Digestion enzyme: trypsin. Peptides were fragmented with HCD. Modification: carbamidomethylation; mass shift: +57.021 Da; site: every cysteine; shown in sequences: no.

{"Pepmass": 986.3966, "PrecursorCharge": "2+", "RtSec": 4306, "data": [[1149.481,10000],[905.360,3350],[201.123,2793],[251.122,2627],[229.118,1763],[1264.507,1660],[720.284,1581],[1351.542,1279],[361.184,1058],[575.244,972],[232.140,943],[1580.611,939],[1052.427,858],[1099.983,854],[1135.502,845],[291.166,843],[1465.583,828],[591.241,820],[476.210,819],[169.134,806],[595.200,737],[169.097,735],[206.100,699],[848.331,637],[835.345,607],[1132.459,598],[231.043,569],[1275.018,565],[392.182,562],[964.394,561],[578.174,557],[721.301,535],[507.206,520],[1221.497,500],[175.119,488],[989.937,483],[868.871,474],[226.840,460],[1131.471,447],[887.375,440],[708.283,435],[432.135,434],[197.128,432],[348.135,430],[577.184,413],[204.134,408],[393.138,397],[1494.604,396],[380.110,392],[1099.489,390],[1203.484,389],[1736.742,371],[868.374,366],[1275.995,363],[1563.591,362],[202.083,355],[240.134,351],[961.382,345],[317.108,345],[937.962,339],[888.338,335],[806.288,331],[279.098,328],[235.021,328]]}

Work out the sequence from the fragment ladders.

Charge 2+ and m/z 986.3966 put the neutral mass of the precursor at 1970.779 Da.

Series: y; read from: C-terminus; start: water plus a proton (19.018):
y1 175.119: +156.101 = R
y2 232.140: +57.021 = G
y3 361.184: +129.044 = E
y4 476.210: +115.026 = D
y5 591.241: +115.031 = D
y6 720.284: +129.043 = E
y7 848.331: +128.047 = Q
y8 905.360: +57.029 = G
y9 1052.427: +147.067 = F
y10 1149.481: +97.054 = P
y11 1264.507: +115.026 = D
y12 1351.542: +87.035 = S
y13 1465.583: +114.041 = N
y14 1580.611: +115.028 = D
Beyond the last y ion, up to the whole peptide (MH+): 391.17 = unidentified residues

Reading the b ions from the N-terminus, with a proton (1.007) as the start:
b2 229.118: +228.111 = possibly D + L/I, or E + V, or M + P
b3 392.182: +163.064 = Y
b4 507.206: +115.024 = D
b6 708.283: +201.077 = possibly N + S

From these steps alone: <gap 228.111>YDNSDPFGQEDDEGR.

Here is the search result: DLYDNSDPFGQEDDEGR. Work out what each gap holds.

DL weighs 228.111, for the gap of 228.111.
The peptide's calculated mass is 1970.777 Da.

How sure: very strong
Explained peaks: {"y1": 175.119, "y2": 232.140, "y3": 361.184, "y4": 476.210, "y5": 591.241, "y6": 720.284, "y7": 848.331, "y8": 905.360, "y9": 1052.427, "y10": 1149.481, "y10^2+": 575.244, "y11": 1264.507, "y12": 1351.542, "y13": 1465.583, "y14": 1580.611, "b2": 229.118, "b3": 392.182, "b4": 507.206, "b6": 708.283, "y8-NH3": 888.338, "y10-H2O": 1131.471, "y10-NH3": 1132.459, "y14-NH3": 1563.591, "b7-NH3": 806.288, "a2": 201.123, "NS internal": 202.083, "YD internal": 279.098, "DNS internal": 317.108, "YDN internal": 393.138, "DNSD internal": 432.135}